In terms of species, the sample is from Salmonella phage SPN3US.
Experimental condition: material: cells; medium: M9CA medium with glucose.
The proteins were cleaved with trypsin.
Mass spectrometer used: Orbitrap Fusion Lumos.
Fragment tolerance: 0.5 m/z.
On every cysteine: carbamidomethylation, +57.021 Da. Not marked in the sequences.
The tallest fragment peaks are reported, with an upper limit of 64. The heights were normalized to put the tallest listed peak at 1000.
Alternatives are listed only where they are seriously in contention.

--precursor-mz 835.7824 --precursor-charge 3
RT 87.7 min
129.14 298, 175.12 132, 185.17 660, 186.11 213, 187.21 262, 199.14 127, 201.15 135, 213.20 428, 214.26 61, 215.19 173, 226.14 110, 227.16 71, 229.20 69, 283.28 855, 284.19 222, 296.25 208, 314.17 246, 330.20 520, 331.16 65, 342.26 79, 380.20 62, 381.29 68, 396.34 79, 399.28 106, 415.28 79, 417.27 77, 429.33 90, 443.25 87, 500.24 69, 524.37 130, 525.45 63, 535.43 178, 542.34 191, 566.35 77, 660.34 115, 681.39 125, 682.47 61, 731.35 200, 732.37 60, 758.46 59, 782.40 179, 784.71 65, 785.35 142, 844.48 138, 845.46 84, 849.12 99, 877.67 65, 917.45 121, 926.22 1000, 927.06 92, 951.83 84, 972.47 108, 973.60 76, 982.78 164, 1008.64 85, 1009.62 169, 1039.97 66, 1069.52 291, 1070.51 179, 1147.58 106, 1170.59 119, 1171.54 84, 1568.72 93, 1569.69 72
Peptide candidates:
1. IVTLDIPGKPWDTPQLANELER	near certain, 99%
Modified residues: none
Neutral mass: 2504.325 Da
Order not fixed by the main ion series: I1-V2, P10-D12, N18-E19, L20-E21
Annotated peaks: y1 = 175.12 | a2 = 185.17 | b2 = 213.20 | b3-H2O = 296.25 | b3 = 314.17 | y3-H2O or a4 = 399.28 | y3 = 417.27 | b5-H2O = 524.37 | y9++ = 535.43 | b5 = 542.34 | y14+++ = 566.35 | y5 = 660.34 | y6 = 731.35 | y6 13C = 732.37 | b14-H2O++ = 758.46 | y13++ = 785.35 | y7 = 844.48 | y7 13C = 845.46 | y14++ = 849.12 | y15++ = 877.67 | y16-NH3++ or y16-H2O++ = 917.45 | y16++ = 926.22 | y8 = 972.47 | y17++ = 982.78 | y18++ = 1039.97 | y9 = 1069.52 | y9 13C = 1070.51 | y20++ = 1147.58 | y10 = 1170.59 | y10 13C = 1171.54 | y13 = 1568.72 | y13 13C = 1569.69